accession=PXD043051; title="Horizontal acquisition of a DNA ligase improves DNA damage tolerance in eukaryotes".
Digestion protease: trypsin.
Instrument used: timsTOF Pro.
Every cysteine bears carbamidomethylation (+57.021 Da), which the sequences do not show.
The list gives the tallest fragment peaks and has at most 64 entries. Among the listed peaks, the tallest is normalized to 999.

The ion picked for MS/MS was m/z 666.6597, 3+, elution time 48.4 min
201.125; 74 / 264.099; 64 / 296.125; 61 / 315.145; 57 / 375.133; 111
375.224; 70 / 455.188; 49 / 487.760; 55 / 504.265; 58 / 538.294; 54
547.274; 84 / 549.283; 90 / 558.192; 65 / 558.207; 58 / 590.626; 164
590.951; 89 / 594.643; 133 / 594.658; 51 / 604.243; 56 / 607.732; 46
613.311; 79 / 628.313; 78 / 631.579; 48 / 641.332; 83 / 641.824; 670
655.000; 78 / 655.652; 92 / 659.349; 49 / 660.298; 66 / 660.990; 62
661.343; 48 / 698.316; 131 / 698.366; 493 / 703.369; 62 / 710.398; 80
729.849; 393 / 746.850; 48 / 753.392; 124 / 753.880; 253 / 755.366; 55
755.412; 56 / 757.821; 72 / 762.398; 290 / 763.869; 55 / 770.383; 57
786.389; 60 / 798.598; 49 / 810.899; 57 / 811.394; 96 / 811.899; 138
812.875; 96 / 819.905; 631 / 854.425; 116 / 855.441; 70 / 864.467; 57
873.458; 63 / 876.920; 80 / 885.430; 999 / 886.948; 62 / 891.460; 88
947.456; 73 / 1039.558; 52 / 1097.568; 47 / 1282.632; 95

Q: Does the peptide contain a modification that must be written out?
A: No, none.

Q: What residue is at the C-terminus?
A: K, lysine.

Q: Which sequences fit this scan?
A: DLMDQLGEGGKNVHELDK
ID confidence: very high, 99%
Runners-up: none in contention

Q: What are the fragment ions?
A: y16++ = 885.430; y12++ = 641.824; y15++ = 819.905; y13++ = 698.366; y14++ = 762.398; y14-NH3++ = 753.880; y16+++ = 590.626; y15-NH3++ iso1 = 811.899; b6-H2O+ = 698.316; y14-H2O++ = 753.392; y7+ = 854.425; internal MDQ = 375.133; y15-NH3++ = 811.394; y12+ = 1282.632; y5+ = 641.332; y16-NH3++ = 876.920; y11++ = 613.311; y17+++ = 628.313; a2+ = 201.125; y3+ = 375.224; precursor-NH3+++ = 660.990; y4+ = 504.265; y15-H2O++ = 810.899; y9+ = 1039.558